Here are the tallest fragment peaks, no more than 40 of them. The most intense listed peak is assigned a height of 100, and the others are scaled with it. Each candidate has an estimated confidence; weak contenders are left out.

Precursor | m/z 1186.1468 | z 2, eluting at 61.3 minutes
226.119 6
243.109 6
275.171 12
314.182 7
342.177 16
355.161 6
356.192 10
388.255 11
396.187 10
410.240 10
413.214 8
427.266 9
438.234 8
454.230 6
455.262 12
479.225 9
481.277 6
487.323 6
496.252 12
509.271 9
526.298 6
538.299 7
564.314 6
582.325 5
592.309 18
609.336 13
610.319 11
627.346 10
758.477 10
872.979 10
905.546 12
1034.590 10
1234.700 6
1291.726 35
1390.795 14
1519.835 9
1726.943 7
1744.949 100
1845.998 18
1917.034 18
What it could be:
* IAGNVATPQEVGSLEFGTLVLGAK - 99%
Molecular formula: C106H175N27O34; Mass error: -0.2 ppm; Matched intensity: 81%; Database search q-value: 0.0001; Source protein: carbonic anhydrase (icfA, Q55136); Location: 145-168; Protein's organism: Synechocystis sp.; Neutral mass: 2370.279 Da; Order not shown by the fragments: I1-N4, P8-Q9, S13-L14, G17-L19, G22-K24
Fragment annotation: internal PQ (226.119), internal AGN (243.109), y3+ (275.171), internal AGNV (342.177), internal PQE (355.161), b4+ (356.192), y4+ (388.255), a5+ (427.266), b5-NH3+ (438.234), internal PQEV (454.230), b5+ (455.262), y5+ (487.323), b6-NH3+ (509.271), b6+ (526.298), b7-H2O+ (609.336), b7-NH3+ (610.319), b7+ (627.346), y8+ (758.477), y17++ (872.979), y9+ (905.546), y10+ (1034.590), y12+ (1234.700), y13+ (1291.726), y14+ (1390.795), y15+ (1519.835), y17-H2O+ (1726.943), y17+ (1744.949), y18+ (1845.998), y19+ (1917.034)

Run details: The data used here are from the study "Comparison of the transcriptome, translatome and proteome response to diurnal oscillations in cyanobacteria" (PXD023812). The sample originates from Synechocystis sp. PCC 6803 substr. GT-I. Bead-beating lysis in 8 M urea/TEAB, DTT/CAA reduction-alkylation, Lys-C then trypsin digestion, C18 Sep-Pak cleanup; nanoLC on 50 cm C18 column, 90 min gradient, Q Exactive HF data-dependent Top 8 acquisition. The sample: strain: PCC 6803 substrain GT-I; material: cells; medium: BG-11; setting: turbidostat photobioreactor, artificial day-night light regime, 7% CO2. For digestion, trypsin was used. For these measurements the instrument was Q Exactive HF and fragmentation was done by HCD.